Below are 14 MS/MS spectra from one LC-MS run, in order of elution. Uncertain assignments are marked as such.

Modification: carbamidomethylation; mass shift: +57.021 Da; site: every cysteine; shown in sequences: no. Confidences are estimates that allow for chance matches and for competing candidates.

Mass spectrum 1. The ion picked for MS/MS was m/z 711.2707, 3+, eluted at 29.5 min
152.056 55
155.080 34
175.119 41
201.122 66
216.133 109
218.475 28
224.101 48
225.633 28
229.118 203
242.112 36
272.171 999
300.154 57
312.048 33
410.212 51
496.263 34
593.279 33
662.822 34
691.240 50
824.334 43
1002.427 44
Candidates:
  IDASKNEEDEGHS(ph)NSS(ph)PR - tentative
  IDASKNEEDEGHSNS(ph)S(ph)PR - doubtful
  IDAS(ph)KNEEDEGHSNSS(ph)PR - doubtful
Same sequence; the site is what is uncertain.
Annotated peaks, taking the likeliest candidate: 175.119 y1; 272.171 y2; 229.118 b2; 300.154 b3; 1002.427 b9; 201.122 a2; 216.133 internal-SK

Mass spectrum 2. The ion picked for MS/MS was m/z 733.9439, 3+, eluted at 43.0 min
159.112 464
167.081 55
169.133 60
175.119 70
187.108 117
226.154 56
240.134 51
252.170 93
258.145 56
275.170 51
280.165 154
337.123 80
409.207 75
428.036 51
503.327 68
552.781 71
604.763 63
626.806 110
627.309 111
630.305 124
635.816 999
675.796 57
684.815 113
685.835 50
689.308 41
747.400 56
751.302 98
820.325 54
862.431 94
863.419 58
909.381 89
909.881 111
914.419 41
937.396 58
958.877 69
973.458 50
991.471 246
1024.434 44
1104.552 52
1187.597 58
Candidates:
  SVYSDRGGDSPDS(ph)S(ph)PEEQK - tentative
  SVYSDRGGDS(ph)PDSS(ph)PEEQK - doubtful
  SVYSDRGGDS(ph)PDS(ph)SPEEQK - doubtful
Same sequence; the site is what is uncertain.
Annotated peaks, taking the likeliest candidate: 275.170 y2; 630.305 y5; 187.108 b2; 937.396 b9; 1024.434 b10; 258.145 y2-NH3; 159.112 a2

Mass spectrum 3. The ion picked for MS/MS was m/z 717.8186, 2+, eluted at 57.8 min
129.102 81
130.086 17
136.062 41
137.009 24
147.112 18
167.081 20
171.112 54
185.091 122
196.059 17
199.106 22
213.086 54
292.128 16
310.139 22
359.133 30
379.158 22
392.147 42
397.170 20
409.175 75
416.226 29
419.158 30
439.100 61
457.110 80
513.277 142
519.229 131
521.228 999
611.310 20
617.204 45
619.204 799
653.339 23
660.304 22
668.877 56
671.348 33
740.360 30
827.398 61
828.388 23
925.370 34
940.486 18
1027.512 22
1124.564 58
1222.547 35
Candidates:
  DPPSLSS(ph)ASPPGSR - tentative
  DPPSLS(ph)SASPPGSR - doubtful
  DPPSLSSAS(ph)PPGSR - doubtful
Same sequence; the site is what is uncertain.
Annotated peaks, taking the likeliest candidate: 416.226 y4; 513.277 y5; 671.348 y7; 925.370 y9; 1222.547 y12; 660.304 y13++; 213.086 b2; 310.139 b3; 397.170 b4; 653.339 y7-H2O; 740.360 y8-H3PO4; 827.398 y9-H3PO4; 940.486 y10-H3PO4; 1027.512 y11-H3PO4; 1124.564 y12-H3PO4; 611.310 y13-H3PO4++; 292.128 b3-H2O; 379.158 b4-H2O; 185.091 a2

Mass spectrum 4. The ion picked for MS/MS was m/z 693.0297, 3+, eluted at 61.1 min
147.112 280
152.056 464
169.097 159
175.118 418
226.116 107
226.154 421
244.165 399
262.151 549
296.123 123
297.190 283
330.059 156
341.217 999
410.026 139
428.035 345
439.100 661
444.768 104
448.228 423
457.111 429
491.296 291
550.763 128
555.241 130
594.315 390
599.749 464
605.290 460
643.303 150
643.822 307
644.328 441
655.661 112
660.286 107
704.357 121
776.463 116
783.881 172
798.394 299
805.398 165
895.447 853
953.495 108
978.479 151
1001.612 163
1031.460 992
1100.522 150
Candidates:
  IPAKTPPAPKT(ph)PPSSGEPPK - fairly confident
Annotated peaks: 147.112 y1; 244.165 y2; 341.217 y3; 798.394 y8; 895.447 y9; 448.228 y9++; 783.881 y15++; 776.463 b8; 1001.612 b10; 226.154 y2-H2O; 978.479 y10-H3PO4; 297.190 internal-PAK; 491.296 internal-PPAPK; 555.241 internal-PPSSGE

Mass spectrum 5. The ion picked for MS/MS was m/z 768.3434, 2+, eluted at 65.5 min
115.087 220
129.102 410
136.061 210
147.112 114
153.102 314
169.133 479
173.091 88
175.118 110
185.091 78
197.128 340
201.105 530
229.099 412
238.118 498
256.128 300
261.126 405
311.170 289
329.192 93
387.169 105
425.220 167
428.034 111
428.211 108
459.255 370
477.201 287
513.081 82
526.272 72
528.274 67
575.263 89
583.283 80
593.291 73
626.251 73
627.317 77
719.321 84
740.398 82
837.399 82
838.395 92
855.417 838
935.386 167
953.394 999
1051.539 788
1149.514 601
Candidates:
  ASPMPVPTES(ph)PSQK - fairly confident
Annotated peaks: 147.112 y1; 459.255 y4; 626.251 y5; 953.394 y8; 477.201 y8++; 1149.514 y10; 575.263 y10++; 256.128 b3; 387.169 b4; 583.283 b6; 129.102 y1-H2O; 528.274 y5-H3PO4; 855.417 y8-H3PO4; 935.386 y8-H2O; 428.211 y8-H3PO4++; 1051.539 y10-H3PO4; 526.272 y10-H3PO4++; 238.118 b3-H2O; 169.133 internal-PV-CO; 185.091 internal-SP; 197.128 internal-PV; 201.105 internal-PM-CO; 229.099 internal-PM; 425.220 internal-PMPV

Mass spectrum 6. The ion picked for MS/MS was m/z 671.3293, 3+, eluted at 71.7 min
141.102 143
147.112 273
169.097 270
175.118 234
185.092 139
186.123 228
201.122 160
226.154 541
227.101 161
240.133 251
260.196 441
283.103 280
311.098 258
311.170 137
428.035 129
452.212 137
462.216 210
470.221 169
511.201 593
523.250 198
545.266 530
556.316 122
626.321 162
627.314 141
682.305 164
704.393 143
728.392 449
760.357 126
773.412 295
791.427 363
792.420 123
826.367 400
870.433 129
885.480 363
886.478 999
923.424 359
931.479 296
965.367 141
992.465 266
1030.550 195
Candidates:
  GKGGVTGSPEAS(ph)ISGSKGDLK - leaning
  GKGGVTGS(ph)PEASISGSKGDLK - doubtful
  GKGGVTGSPEASIS(ph)GSKGDLK - doubtful
Same sequence; the site is what is uncertain.
Annotated peaks, taking the likeliest candidate: 147.112 y1; 260.196 y2; 704.393 y7; 791.427 y8; 186.123 b2; 870.433 b10; 773.412 y8-H2O; 169.097 b2-NH3; 626.321 b8-H2O; 627.314 b8-NH3

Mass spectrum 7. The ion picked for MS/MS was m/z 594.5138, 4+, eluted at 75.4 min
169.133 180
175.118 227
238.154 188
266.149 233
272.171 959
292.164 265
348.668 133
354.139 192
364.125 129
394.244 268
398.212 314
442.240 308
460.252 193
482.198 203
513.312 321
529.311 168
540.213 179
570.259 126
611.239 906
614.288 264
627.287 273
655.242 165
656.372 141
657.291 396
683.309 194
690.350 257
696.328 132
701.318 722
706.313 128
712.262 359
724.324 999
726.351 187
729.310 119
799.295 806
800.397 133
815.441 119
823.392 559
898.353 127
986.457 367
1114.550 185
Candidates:
  TDHGAEIVYKS(ph)PVVSGDTS(ph)PR - fairly confident
  TDHGAEIVYKS(ph)PVVSGDT(ph)SPR - doubtful
Same sequence; the site is what is uncertain.
Annotated peaks, taking the likeliest candidate: 175.118 y1; 272.171 y2; 540.213 y4; 655.242 y5; 712.262 y6; 799.295 y7; 354.139 b3; 482.198 b5; 611.239 b6; 724.324 b7; 823.392 b8; 986.457 b9; 1114.550 b10; 442.240 y4-H3PO4; 614.288 y6-H3PO4; 701.318 y7-H3PO4; 706.313 b7-H2O; 690.350 b13-H3PO4++; 696.328 a7; 292.164 internal-YK; 364.125 internal-S(ph)PV

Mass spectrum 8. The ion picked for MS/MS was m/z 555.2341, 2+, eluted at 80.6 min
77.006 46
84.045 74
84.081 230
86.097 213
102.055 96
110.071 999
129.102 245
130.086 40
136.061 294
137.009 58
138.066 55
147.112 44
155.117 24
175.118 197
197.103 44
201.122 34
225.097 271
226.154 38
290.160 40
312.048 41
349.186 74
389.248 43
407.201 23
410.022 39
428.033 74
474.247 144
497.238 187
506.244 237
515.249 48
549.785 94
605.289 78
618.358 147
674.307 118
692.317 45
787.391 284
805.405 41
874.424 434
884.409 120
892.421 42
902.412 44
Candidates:
  HSIS(ph)MPAMR - fairly confident
  HS(ph)ISMPAMR - doubtful
Same sequence; the site is what is uncertain.
Annotated peaks, taking the likeliest candidate: 175.118 y1; 474.247 y4; 605.289 y5; 225.097 b2; 674.307 y6-H3PO4; 787.391 y7-H3PO4; 874.424 y8-H3PO4; 407.201 b4-H3PO4; 197.103 a2; 506.244 precursor-H3PO4++; 201.122 internal-SI; 86.097 imm. L/I; 110.071 imm. H

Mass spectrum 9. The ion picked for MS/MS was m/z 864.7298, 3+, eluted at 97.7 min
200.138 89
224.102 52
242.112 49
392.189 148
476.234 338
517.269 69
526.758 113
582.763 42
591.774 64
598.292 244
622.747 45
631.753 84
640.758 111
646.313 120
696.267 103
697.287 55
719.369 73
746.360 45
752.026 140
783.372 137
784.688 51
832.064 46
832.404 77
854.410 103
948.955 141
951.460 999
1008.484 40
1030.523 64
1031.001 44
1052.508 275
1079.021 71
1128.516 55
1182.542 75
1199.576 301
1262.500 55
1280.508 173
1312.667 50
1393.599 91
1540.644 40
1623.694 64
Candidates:
  TSSPRS(ph)PPSSSEIFTPAHEENVR - tentative
  TSS(ph)PRSPPSSSEIFTPAHEENVR - doubtful
  TS(ph)SPRSPPSSSEIFTPAHEENVR - doubtful
Same sequence; the site is what is uncertain.
Annotated peaks, taking the likeliest candidate: 517.269 y4; 646.313 y5; 783.372 y6; 392.189 y6++; 854.410 y7; 951.460 y8; 476.234 y8++; 1052.508 y9; 526.758 y9++; 1199.576 y10; 1312.667 y11; 948.955 y17++; 696.267 b6; 1280.508 b12; 640.758 b12++; 1393.599 b13; 598.292 b6-H3PO4; 1182.542 b12-H3PO4; 1262.500 b12-H2O; 591.774 b12-H3PO4++; 631.753 b12-H2O++; 1623.694 b15-H2O; 832.064 precursor-H3PO4+++; 832.404 precursor-H3PO4+++ M+1

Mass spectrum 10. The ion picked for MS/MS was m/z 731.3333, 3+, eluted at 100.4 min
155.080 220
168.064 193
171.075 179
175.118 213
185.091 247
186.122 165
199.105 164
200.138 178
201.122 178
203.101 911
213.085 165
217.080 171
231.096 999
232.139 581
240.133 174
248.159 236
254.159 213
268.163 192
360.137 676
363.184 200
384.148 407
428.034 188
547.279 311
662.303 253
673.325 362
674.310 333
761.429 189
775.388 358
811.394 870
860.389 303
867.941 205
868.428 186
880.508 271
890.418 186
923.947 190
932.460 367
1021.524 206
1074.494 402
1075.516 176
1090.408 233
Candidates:
  TEELPRPQS(ph)PSDLDSLDGR - confident
Annotated peaks: 175.118 y1; 232.139 y2; 547.279 y5; 662.303 y6; 775.388 y7; 890.418 y8; 1074.494 y10; 860.389 y15++; 231.096 b2; 360.137 b3; 811.394 y15-H3PO4++; 867.941 y16-H3PO4++; 932.460 y17-H3PO4++; 213.085 b2-H2O; 203.101 a2; 185.091 internal-PS; 201.122 internal-SL; 254.159 internal-PR

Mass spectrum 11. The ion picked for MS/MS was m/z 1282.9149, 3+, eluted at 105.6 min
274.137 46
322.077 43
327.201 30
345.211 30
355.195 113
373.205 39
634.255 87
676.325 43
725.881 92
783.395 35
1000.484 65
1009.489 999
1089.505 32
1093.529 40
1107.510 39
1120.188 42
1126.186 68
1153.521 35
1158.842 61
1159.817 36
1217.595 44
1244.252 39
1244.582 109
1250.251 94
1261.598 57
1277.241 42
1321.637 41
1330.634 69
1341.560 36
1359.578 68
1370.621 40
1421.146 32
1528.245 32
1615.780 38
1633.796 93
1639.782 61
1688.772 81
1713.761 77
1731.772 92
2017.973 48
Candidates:
  ATTVPGS(ph)PSKTPEEVST(ph)PPEEDRLYLQTPTSSER - tentative
  ATTVPGS(ph)PSKT(ph)PEEVSTPPEEDRLYLQTPTSSER - doubtful
  ATTVPGS(ph)PSKTPEEVS(ph)TPPEEDRLYLQTPTSSER - doubtful
Same sequence; the site is what is uncertain.
Annotated peaks, taking the likeliest candidate: 676.325 y6; 725.881 y12++; 783.395 y13++; 2017.973 y17; 1009.489 y17++; 1370.621 y23++; 1421.146 y24++; 274.137 b3; 373.205 b4; 1107.510 b11; 1000.484 y17-H2O++; 1321.637 y23-H3PO4++; 1528.245 y27-H3PO4++; 1688.772 y30-H3PO4++; 355.195 b4-H2O; 1089.505 b11-H2O; 1731.772 b17-H3PO4; 345.211 a4; 1250.251 precursor-H3PO4+++; 1277.241 precursor-NH3+++; 322.077 internal-PGS(ph); 327.201 internal-KTP; 634.255 internal-PGS(ph)PSK

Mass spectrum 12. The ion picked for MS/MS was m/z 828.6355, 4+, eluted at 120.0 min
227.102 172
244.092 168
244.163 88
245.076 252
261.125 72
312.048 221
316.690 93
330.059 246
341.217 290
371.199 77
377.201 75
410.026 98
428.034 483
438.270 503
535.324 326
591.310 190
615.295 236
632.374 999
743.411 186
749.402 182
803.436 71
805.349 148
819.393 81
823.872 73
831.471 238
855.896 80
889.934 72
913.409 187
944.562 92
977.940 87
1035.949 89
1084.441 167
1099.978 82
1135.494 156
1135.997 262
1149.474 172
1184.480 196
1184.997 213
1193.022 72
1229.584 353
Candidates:
  RVDEFPVRDDPS(ph)DVTDEDEALAQPPPPPK - leaning
  RVDEFPVRDDPSDVT(ph)DEDEALAQPPPPPK - doubtful
Same sequence; the site is what is uncertain.
Annotated peaks, taking the likeliest candidate: 244.163 y2; 341.217 y3; 438.270 y4; 535.324 y5; 632.374 y6; 316.690 y6++; 831.471 y8; 944.562 y9; 371.199 b3; 1229.584 b10; 615.295 b10++; 1084.441 b18++; 1184.480 b20++; 743.411 y7-NH3; 855.896 b15-H3PO4++; 913.409 b16-H3PO4++; 977.940 b17-H3PO4++; 1099.978 b19-H3PO4++; 1135.494 b20-H3PO4++; 245.076 internal-DE; 1135.997 b20-H3PO4++ M+1

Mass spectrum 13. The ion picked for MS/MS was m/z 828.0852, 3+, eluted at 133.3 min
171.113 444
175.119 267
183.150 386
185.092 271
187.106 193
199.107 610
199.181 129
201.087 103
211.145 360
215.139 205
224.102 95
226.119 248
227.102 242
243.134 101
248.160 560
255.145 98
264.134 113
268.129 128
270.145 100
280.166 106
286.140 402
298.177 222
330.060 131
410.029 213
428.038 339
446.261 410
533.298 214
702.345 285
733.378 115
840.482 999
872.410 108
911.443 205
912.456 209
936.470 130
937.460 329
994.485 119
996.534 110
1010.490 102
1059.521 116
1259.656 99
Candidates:
  TPSPLILEGTIEHSS(ph)PPLSPTTK - leaning
  TPSPLILEGTIEHS(ph)SPPLSPTTK - doubtful
Same sequence; the site is what is uncertain.
Annotated peaks, taking the likeliest candidate: 248.160 y2; 446.261 y4; 533.298 y5; 840.482 y8; 199.107 b2; 286.140 b3; 996.534 y10-H3PO4; 268.129 b3-H2O; 171.113 a2; 183.150 internal-PL-CO; 185.092 internal-PS; 211.145 internal-PL; 215.139 internal-TI; 243.134 internal-LE; 280.166 internal-SPL-H2O; 298.177 internal-SPL

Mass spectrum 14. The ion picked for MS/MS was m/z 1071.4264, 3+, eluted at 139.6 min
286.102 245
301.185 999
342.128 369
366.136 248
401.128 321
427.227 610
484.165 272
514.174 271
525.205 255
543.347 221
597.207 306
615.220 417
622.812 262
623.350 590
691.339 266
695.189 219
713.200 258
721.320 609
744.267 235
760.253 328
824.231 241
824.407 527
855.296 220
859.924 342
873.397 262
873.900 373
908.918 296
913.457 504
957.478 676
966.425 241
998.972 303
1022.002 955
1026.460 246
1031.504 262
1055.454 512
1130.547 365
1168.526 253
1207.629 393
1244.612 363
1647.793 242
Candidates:
  (ac)-ASES(ph)DTEEFYDAPEDVHLGGGYPVGS(ph)PGK - leaning
  (ac)-AS(ph)ESDTEEFYDAPEDVHLGGGYPVGS(ph)PGK - doubtful
Same sequence; the site is what is uncertain.
Annotated peaks, taking the likeliest candidate: 301.185 y3; 525.205 y5; 721.320 y7; 1055.454 y11; 1168.526 y12; 873.397 y17++; 908.918 y18++; 966.425 y19++; 713.200 b6; 427.227 y5-H3PO4; 623.350 y7-H3PO4; 957.478 y11-H3PO4; 1207.629 y13-H3PO4; 1647.793 y17-H3PO4; 824.407 y17-H3PO4++; 859.924 y18-H3PO4++; 998.972 y20-H3PO4++; 514.174 b5-H3PO4; 615.220 b6-H3PO4; 695.189 b6-H2O; 744.267 b7-H3PO4; 824.231 b7-H2O; 342.128 internal-PED; 691.339 internal-PEDVHL; 873.900 y17++ M+1

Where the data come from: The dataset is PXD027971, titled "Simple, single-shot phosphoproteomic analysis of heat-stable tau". Organisms in this study: Macaca mulatta and Rattus norvegicus. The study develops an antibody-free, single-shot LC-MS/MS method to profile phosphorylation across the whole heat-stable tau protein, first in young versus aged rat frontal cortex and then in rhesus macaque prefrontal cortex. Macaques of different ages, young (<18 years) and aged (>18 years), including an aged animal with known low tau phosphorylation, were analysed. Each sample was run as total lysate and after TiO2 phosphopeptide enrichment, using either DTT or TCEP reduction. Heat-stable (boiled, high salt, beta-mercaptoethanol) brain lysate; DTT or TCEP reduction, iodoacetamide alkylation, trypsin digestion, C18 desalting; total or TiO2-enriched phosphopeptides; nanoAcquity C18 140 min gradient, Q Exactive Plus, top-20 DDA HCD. The sample: material: dorsolateral prefrontal cortex; time: 15.5 years of age; age group: young; extract: heat-stable fraction, TiO2 phosphopeptide enrichment. Enzyme: trypsin.